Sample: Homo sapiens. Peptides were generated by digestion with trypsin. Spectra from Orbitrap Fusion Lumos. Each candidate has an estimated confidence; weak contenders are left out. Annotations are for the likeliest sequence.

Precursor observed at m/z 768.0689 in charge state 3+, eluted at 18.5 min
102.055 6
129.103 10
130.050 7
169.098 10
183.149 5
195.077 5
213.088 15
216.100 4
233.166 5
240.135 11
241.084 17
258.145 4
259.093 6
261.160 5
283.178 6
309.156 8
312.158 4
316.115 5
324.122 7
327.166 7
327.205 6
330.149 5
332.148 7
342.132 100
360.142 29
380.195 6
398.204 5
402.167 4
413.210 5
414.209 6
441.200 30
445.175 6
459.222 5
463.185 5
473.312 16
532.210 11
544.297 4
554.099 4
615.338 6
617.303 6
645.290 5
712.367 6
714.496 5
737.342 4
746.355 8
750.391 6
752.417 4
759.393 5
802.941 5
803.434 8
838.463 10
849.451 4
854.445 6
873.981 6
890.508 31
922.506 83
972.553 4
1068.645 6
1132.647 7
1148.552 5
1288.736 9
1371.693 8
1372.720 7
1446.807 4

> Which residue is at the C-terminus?
K, lysine.

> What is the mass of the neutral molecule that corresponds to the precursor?
By the relation M = (m/z − 1.00728) × 3, M is 2301.185 Da.

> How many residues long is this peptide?
The peptide is 23 residues long.

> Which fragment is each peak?
102.055 a_1 | 129.103 y_1-H2O | 130.050 b_1 | 169.098 int(PA) | 216.100 int(SAG) | 240.135 int(PAA) | 241.084 b_2-H2O | 258.145 int(EK) | 259.093 b_2 | 327.166 int(PAAS) | 327.205 int(PTK) | 332.148 a_3 | 342.132 b_3-H2O | 360.142 b_3 | 398.204 int(PAASA) | 441.200 b_4-H2O | 473.312 y_4 | 714.496 y_6 | 802.941 y_16++ | 838.463 y_17++ | 873.981 y_18++ | 890.508 y_19-CH4SO++ | 922.506 y_19++ | 972.553 y_8-H2O | 1068.645 y_10-CH4SO | 1132.647 y_10 | 1288.736 y_12 | 1446.807 y_14

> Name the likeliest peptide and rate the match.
{"(ac)-SETVPAASASAGVAAM(ox)EKLPTKK": "confident, 99%"}

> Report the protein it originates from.
Histone H1t (H1-6, P22492), residues 2 to 24.

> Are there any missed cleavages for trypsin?
The enzyme failed to cut after K18 and K22, giving a count of 2.